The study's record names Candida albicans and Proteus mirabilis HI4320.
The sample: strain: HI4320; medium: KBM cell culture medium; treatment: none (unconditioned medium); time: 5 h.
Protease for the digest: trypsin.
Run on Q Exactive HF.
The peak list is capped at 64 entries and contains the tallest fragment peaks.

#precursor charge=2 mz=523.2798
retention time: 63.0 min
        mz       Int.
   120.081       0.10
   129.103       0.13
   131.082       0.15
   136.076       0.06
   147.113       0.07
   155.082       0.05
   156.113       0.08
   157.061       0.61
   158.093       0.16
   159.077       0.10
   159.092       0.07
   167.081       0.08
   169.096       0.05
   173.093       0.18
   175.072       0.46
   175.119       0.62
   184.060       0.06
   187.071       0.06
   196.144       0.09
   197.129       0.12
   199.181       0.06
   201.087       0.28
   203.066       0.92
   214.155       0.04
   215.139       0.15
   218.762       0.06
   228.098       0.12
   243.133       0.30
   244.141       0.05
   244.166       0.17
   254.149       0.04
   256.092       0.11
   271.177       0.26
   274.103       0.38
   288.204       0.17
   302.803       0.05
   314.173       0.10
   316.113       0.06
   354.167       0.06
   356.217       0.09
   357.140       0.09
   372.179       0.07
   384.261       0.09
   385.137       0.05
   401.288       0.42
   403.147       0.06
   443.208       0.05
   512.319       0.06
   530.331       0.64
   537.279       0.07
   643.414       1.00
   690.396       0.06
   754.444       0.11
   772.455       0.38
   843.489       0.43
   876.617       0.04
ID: SDAEIELLR
Estimated probability: 0.99
Modifications: none | Mass error: -0.1 ppm | Bonds covered: 7 of 8 | Protein match: Xaa-Pro aminopeptidase (pepP, B4F0P2) | Species: Proteus mirabilis | Observed mass: 1044.545 Da | Stretches of unproven order: S1-D2
Fragment annotation:
ion	m/z
y1-NH3	158.09
int DA-CO	159.08
int AE-CO	173.09
a2	175.07
y1	175.12
int DA	187.07
int AE	201.09
b2	203.07
int EI-CO	215.14
int EI	243.13
b3-H2O	256.09
y2-NH3	271.18
b3	274.10
y2	288.20
int AEI	314.17
int DAE	316.11
int EIE-H2O	354.17
int IEL	356.22
int EIE	372.18
y3-NH3	384.26
b4-H2O	385.14
y3	401.29
b4	403.15
y4-H2O	512.32
y4	530.33
y5	643.41
y6-H2O	754.44
y6	772.46
y7	843.49